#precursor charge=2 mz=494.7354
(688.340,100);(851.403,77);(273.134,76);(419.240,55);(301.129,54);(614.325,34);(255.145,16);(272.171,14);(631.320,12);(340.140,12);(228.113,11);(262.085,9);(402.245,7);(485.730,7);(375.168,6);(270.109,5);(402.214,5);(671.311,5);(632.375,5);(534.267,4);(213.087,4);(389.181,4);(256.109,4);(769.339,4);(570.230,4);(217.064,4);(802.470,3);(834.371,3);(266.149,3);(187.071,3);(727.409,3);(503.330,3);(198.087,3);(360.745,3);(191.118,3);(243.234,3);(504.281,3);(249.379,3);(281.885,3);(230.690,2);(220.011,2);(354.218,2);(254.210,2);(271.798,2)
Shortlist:
1. HYGPDFPR (99%)
Calculated monoisotopic mass: 987.4563 Da
Cleavages seen: 6 of 7
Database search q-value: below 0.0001
Source protein: Homoserine O-acetyltransferase (metXA, Q8KES7)
Position in protein: 110-117
Species: Chlorobaculum tepidum
Observed mass: 987.456 Da
Residues whose order the peaks leave open: P7-R8
Peaks accounted for:
272.17,y2
419.24,y3
534.27,y4
631.32,y5
688.34,y6
851.40,y7
301.13,b2
570.23,b5
255.15,y2-NH3
402.21,y3-NH3
671.31,y6-NH3
834.37,y7-NH3
340.14,b3-H2O
273.13,a2
485.73,parent-H2O²⁺
213.09,PD internal
270.11,GPD internal

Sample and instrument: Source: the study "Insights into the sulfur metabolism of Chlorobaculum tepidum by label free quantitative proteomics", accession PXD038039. Material from Chlorobaculum tepidum TLS was analysed. Experimental condition: material: whole cell lysate; time: 40 hours post incubation. Proteins were cut into peptides with trypsin. MS2 fragmentation method: HCD.